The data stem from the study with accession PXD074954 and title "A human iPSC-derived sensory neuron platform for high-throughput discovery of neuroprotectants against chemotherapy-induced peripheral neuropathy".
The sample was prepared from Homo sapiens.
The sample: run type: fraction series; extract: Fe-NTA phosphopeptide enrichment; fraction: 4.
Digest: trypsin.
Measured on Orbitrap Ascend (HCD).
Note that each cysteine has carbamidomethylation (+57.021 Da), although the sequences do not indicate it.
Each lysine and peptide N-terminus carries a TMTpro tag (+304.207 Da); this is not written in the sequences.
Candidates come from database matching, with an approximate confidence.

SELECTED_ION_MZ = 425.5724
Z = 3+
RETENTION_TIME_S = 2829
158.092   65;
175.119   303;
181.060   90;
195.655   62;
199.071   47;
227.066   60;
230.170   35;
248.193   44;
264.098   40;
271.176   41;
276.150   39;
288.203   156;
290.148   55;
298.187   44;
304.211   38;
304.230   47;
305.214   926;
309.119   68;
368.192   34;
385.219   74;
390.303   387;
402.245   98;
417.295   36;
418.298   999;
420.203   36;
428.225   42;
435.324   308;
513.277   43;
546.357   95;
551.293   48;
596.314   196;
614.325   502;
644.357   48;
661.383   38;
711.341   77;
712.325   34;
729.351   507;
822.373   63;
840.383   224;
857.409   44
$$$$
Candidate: LQDET(-h2o)NLR (confidence 0.75) or LQDE(-h2o)TNLR (confidence 0.15)
Species: Homo sapiens | Measured neutral mass: 1273.695 Da
Assigned peaks, assuming the first: 418.298 [b(1)], 305.214 [whole tag], 729.351 [y(6)], 614.325 [y(5)], 390.303 [a(1)], 175.119 [y(1)], 840.383 [y(7)-NH3], 596.314 [y(5)-H2O], 288.203 [y(2)], 402.245 [y(3)], 546.357 [b(2)], 711.341 [y(6)-H2O], 385.219 [y(3)-NH3], 158.092 [y(1)-NH3], 644.357 [b(3)-NH3], 857.409 [y(7)], 271.176 [y(2)-NH3], 661.383 [b(3)], 420.203 [y(7)-H2O^2], 712.325 [y(6)-NH3]